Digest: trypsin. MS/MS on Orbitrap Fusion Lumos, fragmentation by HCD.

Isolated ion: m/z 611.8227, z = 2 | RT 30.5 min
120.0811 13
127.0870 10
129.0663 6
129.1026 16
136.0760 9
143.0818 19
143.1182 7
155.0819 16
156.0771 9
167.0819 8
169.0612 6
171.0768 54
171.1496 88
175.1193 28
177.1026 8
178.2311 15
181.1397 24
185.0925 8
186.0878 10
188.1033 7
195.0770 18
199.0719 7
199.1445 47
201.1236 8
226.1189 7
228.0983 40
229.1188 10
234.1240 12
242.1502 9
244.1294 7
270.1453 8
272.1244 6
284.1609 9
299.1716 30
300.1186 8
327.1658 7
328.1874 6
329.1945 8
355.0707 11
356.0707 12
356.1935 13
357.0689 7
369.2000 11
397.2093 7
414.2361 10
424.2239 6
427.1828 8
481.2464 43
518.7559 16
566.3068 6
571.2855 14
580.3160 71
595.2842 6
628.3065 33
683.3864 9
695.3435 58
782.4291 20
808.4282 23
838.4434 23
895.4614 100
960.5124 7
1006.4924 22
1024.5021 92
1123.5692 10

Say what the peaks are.
181.14: y1 | 424.22: y3 | 481.25: y4 | 580.32: y5 | 695.34: y6 | 808.43: y7 | 895.46: y8 | 1024.50: y9 | 1123.57: y10 | 199.14: b2 | 328.19: b3 | 1006.49: y9-H2O | 397.21: b4-H2O | 171.15: a2 | 186.09: internal GQ | 201.12: internal SL | 229.12: internal VE | 272.12: internal DVG

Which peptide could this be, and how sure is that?
VVESLDVGQDR(+6.02)
Chance of being right: 99%
Other possibilities: none

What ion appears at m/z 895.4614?
The peak at m/z 895.4614 is the ion y8, which here means the last 8 residues (SLDVGQDR), charge 1+.

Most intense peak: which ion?
m/z 895.4614 corresponds to y8, i.e. the last 8 residues (SLDVGQDR), charge 1+.

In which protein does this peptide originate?
Collagen alpha-3(VI) chain (COL6A3, P12111), residues 1054 to 1064.